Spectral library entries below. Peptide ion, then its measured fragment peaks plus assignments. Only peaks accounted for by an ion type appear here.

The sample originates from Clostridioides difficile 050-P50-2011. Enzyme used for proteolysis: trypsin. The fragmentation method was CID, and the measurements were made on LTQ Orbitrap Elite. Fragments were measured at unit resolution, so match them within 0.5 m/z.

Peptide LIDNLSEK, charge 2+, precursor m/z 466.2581
* 705.4,999 y6
* 457.5,300 precursor-H2O++
* 706.4,264 y6 M+1
* 199.1,215 a2
* 227.2,146 b2
* 818.4,82 y7
* 590.4,70 y5
* 363.2,51 y3
* 438.3,40 b4-H2O
* 569.3,29 b5
* 656.5,29 b6
* 819.5,28 y7 M+1
* 638.5,28 b6-H2O
* 342.3,26 b3
P(correct): 99%

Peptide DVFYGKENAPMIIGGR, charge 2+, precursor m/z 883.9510
* 1057.5,999 y10
* 743.4,983 y7
* 703.5,929 y13++
* 777.1,802 y14++
* 826.6,779 y15++
* 1242.7,648 y12
* 928.4,642 y9
* 1058.6,633 y10 M+1
* 402.3,532 y4
* 814.5,509 y8
* 1243.7,496 y12 M+1
* 622.1,496 y12++
* 744.5,443 y7 M+1
* 1185.6,439 y11
* 1024.3,378 b9
* 1478.8,328 b13
* 815.4,323 y8 M+1
* 593.4,262 y11++
* 1479.8,228 b13 M+1
* 362.2,197 b3
* 1225.6,185 y12-NH3
* 1039.5,162 y10-H2O
P(correct): 99%

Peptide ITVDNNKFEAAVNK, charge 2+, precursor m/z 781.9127
* 772.7,999 precursor-H2O++
* 675.0,682 y12++
* 725.6,250 y13++
* 1302.7,219 b12
* 1203.6,186 b11
* 261.2,181 y2
* 568.0,175 y10++
* 431.3,168 y4
* 932.6,166 b8
* 502.3,165 y5
* 1061.6,164 b9
* 360.3,163 y3
* 1134.8,154 y10
* 1185.6,133 b11-H2O
* 1204.5,125 b11 M+1
* 1249.7,121 y11
* 906.6,111 y8
P(correct): 99%